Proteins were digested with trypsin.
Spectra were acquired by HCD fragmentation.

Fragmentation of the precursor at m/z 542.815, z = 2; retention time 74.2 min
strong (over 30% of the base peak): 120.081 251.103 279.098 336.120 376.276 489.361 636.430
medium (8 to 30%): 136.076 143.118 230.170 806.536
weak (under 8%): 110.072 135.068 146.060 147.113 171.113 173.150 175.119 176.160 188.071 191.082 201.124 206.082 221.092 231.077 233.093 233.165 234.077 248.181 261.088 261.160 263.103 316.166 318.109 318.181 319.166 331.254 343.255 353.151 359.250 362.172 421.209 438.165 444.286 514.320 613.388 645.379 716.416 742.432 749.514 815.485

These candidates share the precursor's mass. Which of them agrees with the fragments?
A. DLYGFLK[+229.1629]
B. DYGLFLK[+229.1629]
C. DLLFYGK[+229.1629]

It is B, DYGLFLK[+229.1629].

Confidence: firm
Fragment matches:
120.081 → imm. F
136.076 → imm. Y
143.118 → internal GL-CO
171.113 → internal GL
221.092 → internal YG
230.170 → cleaved tag
233.165 → internal LF-CO
251.103 → a2
261.088 → b2-H2O
261.160 → internal LF
279.098 → b2
318.109 → b3-H2O
318.181 → internal GLF
336.120 → b3
359.250 → y1-NH3
376.276 → y1
489.361 → y2
636.430 → y3
749.514 → y4
806.536 → y5